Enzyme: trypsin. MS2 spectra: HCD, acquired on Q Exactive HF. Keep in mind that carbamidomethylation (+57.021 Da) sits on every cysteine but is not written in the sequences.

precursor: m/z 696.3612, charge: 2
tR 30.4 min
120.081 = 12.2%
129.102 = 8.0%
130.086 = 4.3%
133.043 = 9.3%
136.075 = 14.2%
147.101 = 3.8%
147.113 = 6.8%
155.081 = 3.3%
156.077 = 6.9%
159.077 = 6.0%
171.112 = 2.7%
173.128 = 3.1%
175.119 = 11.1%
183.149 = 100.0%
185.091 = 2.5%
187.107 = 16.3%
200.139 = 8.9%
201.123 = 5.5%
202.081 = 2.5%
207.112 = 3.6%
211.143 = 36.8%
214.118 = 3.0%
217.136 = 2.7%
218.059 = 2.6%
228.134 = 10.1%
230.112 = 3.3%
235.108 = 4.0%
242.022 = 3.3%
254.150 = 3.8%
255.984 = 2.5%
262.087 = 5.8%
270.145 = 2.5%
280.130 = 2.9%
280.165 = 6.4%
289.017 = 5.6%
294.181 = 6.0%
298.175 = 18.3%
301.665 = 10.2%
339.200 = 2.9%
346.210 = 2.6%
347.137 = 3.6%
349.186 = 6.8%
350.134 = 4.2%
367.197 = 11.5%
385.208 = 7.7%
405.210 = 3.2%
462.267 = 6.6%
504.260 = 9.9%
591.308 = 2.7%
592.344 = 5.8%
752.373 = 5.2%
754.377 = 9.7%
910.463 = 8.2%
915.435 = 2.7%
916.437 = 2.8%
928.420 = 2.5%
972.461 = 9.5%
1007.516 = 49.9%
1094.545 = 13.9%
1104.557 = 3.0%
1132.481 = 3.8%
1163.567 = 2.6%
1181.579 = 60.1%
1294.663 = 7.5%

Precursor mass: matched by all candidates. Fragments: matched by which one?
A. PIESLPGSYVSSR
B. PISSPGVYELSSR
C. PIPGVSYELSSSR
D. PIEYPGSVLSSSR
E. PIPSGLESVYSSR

Choice B (PISSPGVYELSSR).

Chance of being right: 0.99
Fragment assignments: 136.075: immonium Y | 155.081: internal PG | 173.128: internal IS-CO | 175.119: y1 | 183.149: a2 | 185.091: internal SP | 201.123: internal IS | 211.143: b2 | 254.150: internal PGV | 280.165: b3-H2O | 298.175: b3 | 349.186: y3 | 367.197: b4-H2O | 385.208: b4 | 462.267: y4 | 504.260: y9(2+) | 591.308: y5 | 754.377: y6 | 910.463: y8 | 1007.516: y9 | 1094.545: y10 | 1163.567: y11-H2O | 1181.579: y11 | 1294.663: y12